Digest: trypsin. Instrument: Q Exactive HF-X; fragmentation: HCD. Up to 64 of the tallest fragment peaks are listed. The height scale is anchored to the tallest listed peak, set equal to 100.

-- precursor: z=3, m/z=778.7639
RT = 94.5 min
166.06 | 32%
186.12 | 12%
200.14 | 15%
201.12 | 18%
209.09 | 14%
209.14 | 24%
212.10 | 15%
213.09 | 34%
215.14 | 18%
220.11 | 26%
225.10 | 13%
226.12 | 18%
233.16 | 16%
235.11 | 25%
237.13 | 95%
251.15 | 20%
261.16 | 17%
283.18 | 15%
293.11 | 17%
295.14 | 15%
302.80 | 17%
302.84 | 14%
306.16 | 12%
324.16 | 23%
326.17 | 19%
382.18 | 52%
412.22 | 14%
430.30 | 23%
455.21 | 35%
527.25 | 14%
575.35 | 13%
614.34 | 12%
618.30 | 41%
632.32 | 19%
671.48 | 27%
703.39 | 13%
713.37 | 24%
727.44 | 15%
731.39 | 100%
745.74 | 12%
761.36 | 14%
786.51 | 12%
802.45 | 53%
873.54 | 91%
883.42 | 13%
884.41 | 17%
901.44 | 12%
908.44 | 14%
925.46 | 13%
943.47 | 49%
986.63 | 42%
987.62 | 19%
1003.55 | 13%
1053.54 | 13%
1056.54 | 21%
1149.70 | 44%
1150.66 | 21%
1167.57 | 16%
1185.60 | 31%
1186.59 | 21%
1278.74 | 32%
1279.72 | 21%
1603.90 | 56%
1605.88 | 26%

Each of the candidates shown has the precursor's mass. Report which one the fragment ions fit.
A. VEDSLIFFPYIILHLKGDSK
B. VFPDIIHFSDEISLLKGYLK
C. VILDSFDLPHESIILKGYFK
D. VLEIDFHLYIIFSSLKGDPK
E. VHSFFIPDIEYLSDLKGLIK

It's E: VHSFFIPDIEYLSDLKGLIK. The number of matched b and y ions is 0 for A, 2 for B, 0 for C, 0 for D and 17 for E.

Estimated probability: 0.99
Assignments:
- 430.30: y4
- 671.48: y6
- 786.51: y7
- 873.54: y8
- 986.63: y9
- 1149.70: y10
- 575.35: y10++
- 1278.74: y11
- 1603.90: y14
- 802.45: y14++
- 745.74: y19+++
- 237.13: b2
- 324.16: b3
- 618.30: b5
- 731.39: b6
- 943.47: b8
- 1056.54: b9
- 1185.60: b10
- 306.16: b3-H2O
- 713.37: b6-H2O
- 925.46: b8-H2O
- 1167.57: b10-H2O
- 209.14: a2
- 186.12: internal KG
- 201.12: internal LS
- 213.09: internal PD
- 225.10: internal HS
- 233.16: internal FI-CO
- 235.11: internal SF
- 261.16: internal FI
- 293.11: internal EY
- 295.14: internal FF
- 326.17: internal IPD
- 382.18: internal SFF
- 455.21: internal PDIE